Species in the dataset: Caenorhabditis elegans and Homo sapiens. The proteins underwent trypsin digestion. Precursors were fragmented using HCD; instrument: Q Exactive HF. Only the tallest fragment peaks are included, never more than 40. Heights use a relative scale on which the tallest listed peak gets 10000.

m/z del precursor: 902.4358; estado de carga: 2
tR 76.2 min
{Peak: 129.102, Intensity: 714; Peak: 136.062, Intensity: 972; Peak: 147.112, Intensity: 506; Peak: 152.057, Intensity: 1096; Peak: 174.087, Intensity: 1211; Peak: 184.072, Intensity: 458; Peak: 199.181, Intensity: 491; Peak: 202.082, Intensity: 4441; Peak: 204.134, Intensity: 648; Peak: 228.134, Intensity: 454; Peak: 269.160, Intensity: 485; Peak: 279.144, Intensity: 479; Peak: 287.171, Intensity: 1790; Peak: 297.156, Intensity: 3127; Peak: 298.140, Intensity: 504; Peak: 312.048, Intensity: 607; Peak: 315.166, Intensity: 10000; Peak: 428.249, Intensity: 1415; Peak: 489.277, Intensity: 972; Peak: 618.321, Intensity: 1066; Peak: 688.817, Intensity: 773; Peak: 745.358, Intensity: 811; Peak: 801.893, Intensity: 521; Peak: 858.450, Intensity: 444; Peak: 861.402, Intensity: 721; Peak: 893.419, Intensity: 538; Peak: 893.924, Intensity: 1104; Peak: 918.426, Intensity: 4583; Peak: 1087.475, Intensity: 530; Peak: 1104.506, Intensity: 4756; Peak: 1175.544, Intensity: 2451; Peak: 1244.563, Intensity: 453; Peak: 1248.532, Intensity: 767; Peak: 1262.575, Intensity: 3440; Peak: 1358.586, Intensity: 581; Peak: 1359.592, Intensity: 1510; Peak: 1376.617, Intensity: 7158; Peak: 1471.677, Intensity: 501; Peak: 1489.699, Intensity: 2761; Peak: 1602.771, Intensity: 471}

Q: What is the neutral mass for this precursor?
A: Using (m/z − 1.00728) × 2, the mass is 1802.857 Da.

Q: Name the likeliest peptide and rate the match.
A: {"NSLINSAWGNEEREGK": "almost certain"}

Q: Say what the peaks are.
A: 129.102 -> y1-18, 147.112 -> y1, 174.087 -> a2, 184.072 -> b2-18, 202.082 -> b2, 204.134 -> y2, 228.134 -> int IN, 287.171 -> a3, 297.156 -> b3-18, 298.140 -> b3-17, 315.166 -> b3, 428.249 -> b4, 489.277 -> y4, 618.321 -> y5, 688.817 -> y12^2, 745.358 -> y13^2, 801.893 -> y14^2, 861.402 -> y7, 893.419 -> parent-18^2, 893.924 -> parent-17^2, 918.426 -> y8, 1087.475 -> y9-17, 1104.506 -> y9, 1175.544 -> y10, 1244.563 -> y11-18, 1262.575 -> y11, 1359.592 -> y12-17, 1376.617 -> y12, 1471.677 -> b13, 1489.699 -> y13, 1602.771 -> y14